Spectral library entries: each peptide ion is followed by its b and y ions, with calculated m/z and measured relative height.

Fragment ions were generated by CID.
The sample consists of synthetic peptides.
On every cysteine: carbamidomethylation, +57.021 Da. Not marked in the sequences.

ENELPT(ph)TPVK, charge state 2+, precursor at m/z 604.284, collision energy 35
<pre>
244.093 (3) b2;
343.234 (6) y3;
373.135 (7) b3;
444.282 (3) y4;
486.219 (11) b4;
583.272 (3) b5;
625.296 (19) y5;
722.348 (100) y6;
835.432 (7) y7;
964.475 (2) y8;
1061.455 (1) b9
</pre>

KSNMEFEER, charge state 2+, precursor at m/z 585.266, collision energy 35
<pre>
175.119 (5) y1;
216.134 (1) b2;
304.162 (45) y2;
433.204 (6) y3;
433.689 (1) b7++;
461.218 (2) b4;
521.219 (3) y8++;
580.273 (11) y4;
709.315 (23) y5;
737.329 (3) b6;
840.356 (14) y6;
866.371 (37) b7;
954.399 (26) y7;
995.414 (11) b8;
1041.431 (100) y8
</pre>

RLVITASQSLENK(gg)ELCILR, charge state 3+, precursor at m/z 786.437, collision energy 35
<pre>
270.192 (2) b2;
281.163 (1) y4++;
288.203 (22) y2;
292.200 (1) b5++;
327.719 (2) b6++;
369.261 (14) b3;
371.235 (6) b7++;
401.287 (25) y3;
402.226 (7) y6++;
435.264 (2) b8++;
478.780 (7) b9++;
482.345 (33) b4;
523.295 (25) y7++;
535.322 (6) b10++;
561.318 (100) y4;
580.316 (37) y8++;
583.393 (23) b5;
599.843 (8) b11++;
644.838 (14) y9++;
654.430 (53) b6;
656.865 (20) b12++;
674.402 (77) y5;
701.380 (23) y10++;
741.462 (26) b7;
744.896 (16) y11++;
777.934 (38) b13++;
803.444 (97) y6;
808.925 (5) y12++;
842.455 (12) b14++;
852.441 (10) y13++;
869.520 (44) b8;
887.959 (11) y14++;
898.997 (23) b15++;
938.483 (29) y15++;
956.552 (40) b9;
979.012 (11) b16++;
995.025 (2) y16++;
1035.554 (25) b17++;
1044.560 (9) y17++;
1045.582 (24) y7;
1069.636 (47) b10;
1092.096 (35) b18++;
1101.102 (3) y18++;
1159.625 (30) y8;
1198.679 (41) b11;
1288.668 (26) y9;
1312.722 (14) b12;
1401.752 (3) y10;
1488.784 (6) y11
</pre>

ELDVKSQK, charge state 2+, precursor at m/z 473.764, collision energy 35
<pre>
243.134 (25) b2;
295.187 (62) y5++;
352.701 (38) y6++;
358.161 (25) b3;
362.203 (62) y3;
400.711 (25) b7++;
409.243 (100) y7++;
457.229 (62) b4;
490.298 (62) y4;
589.367 (75) y5;
672.356 (38) b6;
704.394 (100) y6;
800.415 (25) b7
</pre>

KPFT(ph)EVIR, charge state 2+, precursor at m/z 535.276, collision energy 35
<pre>
175.119 (37) y1;
226.155 (63) b2;
258.661 (11) y4++;
277.622 (3) b4++;
288.203 (24) y2;
342.144 (2) b5++;
349.168 (3) y5++;
373.223 (17) b3;
387.271 (26) y3;
391.678 (7) b6++;
422.702 (65) y6++;
448.220 (11) b7++;
471.228 (93) y7++;
516.314 (100) y4;
554.237 (5) b4;
683.280 (15) b5;
697.328 (39) y5;
782.348 (19) b6;
844.396 (64) y6;
895.432 (26) b7;
941.449 (39) y7
</pre>

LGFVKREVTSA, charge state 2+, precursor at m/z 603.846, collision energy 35
<pre>
177.087 (2) y2;
273.176 (16) b5++;
278.135 (11) y3;
318.181 (34) b3;
351.227 (3) b6++;
395.725 (3) y7++;
415.748 (13) b7++;
417.250 (39) b4;
445.259 (27) y8++;
465.282 (27) b8++;
515.806 (100) b9++;
518.793 (69) y9++;
545.345 (19) b5;
547.304 (100) y10++;
559.322 (71) b10++;
662.347 (44) y6;
701.446 (19) b6;
790.442 (82) y7;
830.488 (16) b7;
889.510 (23) y8;
929.557 (58) b8;
1030.604 (3) b9;
1036.579 (3) y9
</pre>

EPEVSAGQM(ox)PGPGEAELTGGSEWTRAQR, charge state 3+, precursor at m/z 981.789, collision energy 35
<pre>
409.225 (2) y6++;
574.284 (3) y10++;
624.808 (2) y11++;
670.304 (1) b7;
681.350 (3) y12++;
745.871 (3) y13++;
781.390 (8) y14++;
798.363 (2) b8;
817.443 (1) y6;
845.911 (2) y15++;
874.422 (2) y16++;
922.948 (7) y17++;
945.398 (6) b9;
946.485 (8) y7;
951.459 (5) y18++;
999.985 (100) y19++;
1073.503 (29) y20++;
1099.472 (1) b11;
1137.532 (7) y21++;
1166.043 (39) y22++;
1201.561 (22) y23++;
1245.077 (33) y24++;
1294.612 (2) y25++;
1359.133 (2) y26++
</pre>

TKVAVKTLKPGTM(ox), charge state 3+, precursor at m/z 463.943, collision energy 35
<pre>
166.053 (8) y1;
230.150 (18) b2;
267.101 (2) y2;
314.213 (5) b6++;
324.122 (1) y3;
329.218 (9) b3;
331.681 (5) y6++;
364.737 (11) b7++;
382.205 (10) y7++;
400.255 (13) b4;
421.175 (22) y4;
446.252 (17) y8++;
485.326 (5) b9++;
495.786 (5) y9++;
499.324 (27) b5;
531.305 (36) y10++;
549.270 (38) y5;
562.364 (5) b11++;
580.839 (100) y11++;
612.887 (19) b12++;
627.419 (43) b6;
644.886 (6) y12++;
662.354 (27) y6;
728.466 (1) b7;
763.402 (24) y7;
841.551 (2) b8;
891.497 (1) y8
</pre>

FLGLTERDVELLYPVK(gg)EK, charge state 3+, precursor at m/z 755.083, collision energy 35
<pre>
261.160 (2) b2;
318.181 (1) b3;
357.711 (9) y5++;
439.243 (14) y6++;
495.785 (2) y7++;
516.280 (2) b9++;
518.293 (4) y3;
552.327 (3) y8++;
580.801 (16) b10++;
616.848 (1) y9++;
617.362 (4) y4;
637.343 (63) b11++;
666.382 (2) y10++;
693.885 (21) b12++;
714.414 (100) y5;
775.417 (8) b13++;
801.946 (2) y12++;
817.457 (2) b7;
823.943 (2) b14++;
866.467 (1) y13++;
873.477 (1) b15++;
877.478 (55) y6;
916.991 (4) y14++;
932.484 (2) b8;
973.533 (2) y15++;
990.562 (11) y7;
1002.044 (12) y16++;
1031.552 (2) b9;
1058.586 (2) y17++;
1059.068 (3) b17++;
1103.646 (2) y8;
1160.595 (6) b10;
1232.688 (1) y9;
1273.679 (9) b11;
1386.763 (7) b12;
1549.826 (4) b13
</pre>

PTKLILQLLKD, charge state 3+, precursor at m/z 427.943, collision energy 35
<pre>
134.045 (9) y1;
199.108 (16) b2;
244.658 (9) y4++;
262.140 (27) y2;
277.189 (14) b5++;
308.687 (8) y5++;
327.203 (25) b3;
333.731 (31) b6++;
365.229 (22) y6++;
375.224 (77) y3;
397.760 (30) b7++;
421.771 (27) y7++;
440.287 (28) b4;
454.302 (38) b8++;
488.308 (100) y4;
510.844 (20) b9++;
542.360 (58) y9++;
553.371 (28) b5;
574.892 (30) b10++;
592.884 (64) y10++;
616.366 (52) y5;
666.455 (17) b6;
729.451 (14) y6;
794.513 (11) b7;
842.535 (3) y7;
907.598 (12) b8;
955.619 (6) y8;
1020.682 (14) b9
</pre>

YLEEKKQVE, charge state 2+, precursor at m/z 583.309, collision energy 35
<pre>
247.129 (12) y2;
277.155 (32) b2;
380.714 (16) y6++;
396.219 (8) b6++;
406.197 (24) b3;
445.235 (44) y7++;
460.248 (24) b7++;
501.777 (100) y8++;
503.282 (32) y4;
509.782 (48) b8++;
535.240 (24) b4;
631.377 (24) y5;
760.420 (28) y6;
889.463 (84) y7;
919.488 (20) b7;
1018.557 (12) b8
</pre>